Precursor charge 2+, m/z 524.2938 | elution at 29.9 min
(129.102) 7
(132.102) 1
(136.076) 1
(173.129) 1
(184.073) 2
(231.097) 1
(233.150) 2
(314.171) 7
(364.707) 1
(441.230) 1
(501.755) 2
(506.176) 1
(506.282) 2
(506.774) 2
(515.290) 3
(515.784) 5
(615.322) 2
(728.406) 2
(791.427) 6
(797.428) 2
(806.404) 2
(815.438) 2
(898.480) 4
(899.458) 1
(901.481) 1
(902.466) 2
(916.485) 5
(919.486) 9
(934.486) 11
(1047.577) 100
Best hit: KQSRDISTL
How sure: 99%
PTMs: none; Elemental formula: C43H78N14O16; Theoretical neutral mass: 1046.5720 Da; Bonds covered: 6 of 8; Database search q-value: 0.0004; Source protein: Dolichyl-diphosphooligosaccharide--protein glycosyltransferase subunit 1 (RPN1, P04843); Location: 504-512; Protein's organism: Homo sapiens
What each peak is: y1 = 132.102, y2 = 233.150, b6 2+ = 364.707, precursor-H2O 2+ = 515.290, precursor-NH3 2+ = 515.784, b5 = 615.322, b6 = 728.406, y7 = 791.427, b7-H2O = 797.428, b7 = 815.438, b8-H2O = 898.480, b8-NH3 = 899.458, y8-H2O = 901.481, y8-NH3 = 902.466, b8 = 916.485, y8 = 919.486, precursor = 1047.577

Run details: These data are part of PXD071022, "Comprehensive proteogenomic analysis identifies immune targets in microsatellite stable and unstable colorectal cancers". Sample organism: Homo sapiens. Prep note: protease digestion skipped. Measurements were performed with Orbitrap Ascend as the instrument.